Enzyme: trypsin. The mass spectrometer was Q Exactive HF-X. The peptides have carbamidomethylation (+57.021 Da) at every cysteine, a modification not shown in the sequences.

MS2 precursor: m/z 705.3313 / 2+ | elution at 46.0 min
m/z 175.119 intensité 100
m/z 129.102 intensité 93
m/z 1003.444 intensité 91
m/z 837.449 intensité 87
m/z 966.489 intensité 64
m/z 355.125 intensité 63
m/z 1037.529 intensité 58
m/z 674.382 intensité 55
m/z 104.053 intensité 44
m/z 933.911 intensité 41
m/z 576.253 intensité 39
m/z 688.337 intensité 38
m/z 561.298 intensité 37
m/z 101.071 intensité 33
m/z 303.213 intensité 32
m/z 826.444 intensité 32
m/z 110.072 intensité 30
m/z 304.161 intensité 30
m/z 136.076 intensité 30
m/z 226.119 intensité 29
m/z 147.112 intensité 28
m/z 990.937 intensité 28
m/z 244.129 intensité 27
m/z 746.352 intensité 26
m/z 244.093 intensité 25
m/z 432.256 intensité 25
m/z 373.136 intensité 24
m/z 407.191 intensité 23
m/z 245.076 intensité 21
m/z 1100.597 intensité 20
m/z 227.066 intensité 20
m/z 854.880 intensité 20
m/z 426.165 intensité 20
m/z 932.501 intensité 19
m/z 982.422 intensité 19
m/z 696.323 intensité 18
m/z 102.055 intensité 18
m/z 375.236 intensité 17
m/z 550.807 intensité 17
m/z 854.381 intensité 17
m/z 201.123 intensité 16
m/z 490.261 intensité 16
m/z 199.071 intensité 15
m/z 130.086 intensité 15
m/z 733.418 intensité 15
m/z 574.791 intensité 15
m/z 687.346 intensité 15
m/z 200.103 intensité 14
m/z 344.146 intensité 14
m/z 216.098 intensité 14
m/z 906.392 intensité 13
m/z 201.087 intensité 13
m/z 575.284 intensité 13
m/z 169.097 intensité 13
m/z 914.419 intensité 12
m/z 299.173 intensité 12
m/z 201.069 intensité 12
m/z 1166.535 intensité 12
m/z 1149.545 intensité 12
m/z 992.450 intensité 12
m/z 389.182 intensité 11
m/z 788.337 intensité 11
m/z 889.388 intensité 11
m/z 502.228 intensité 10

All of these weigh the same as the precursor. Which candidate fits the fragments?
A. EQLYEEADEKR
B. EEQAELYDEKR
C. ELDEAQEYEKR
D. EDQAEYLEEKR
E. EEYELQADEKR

Option D: EDQAEYLEEKR.

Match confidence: confident, 99%
Peak identities:
m/z 175.119: y1
m/z 303.213: y2
m/z 432.256: y3
m/z 561.298: y4
m/z 674.382: y5
m/z 837.449: y6
m/z 966.489: y7
m/z 1037.529: y8
m/z 245.076: b2
m/z 373.136: b3
m/z 227.066: b2-H2O
m/z 355.125: b3-H2O
m/z 426.165: b4-H2O
m/z 102.055: a1
m/z 696.323: p-H2O²⁺
m/z 101.071: imm Q
m/z 136.076: imm Y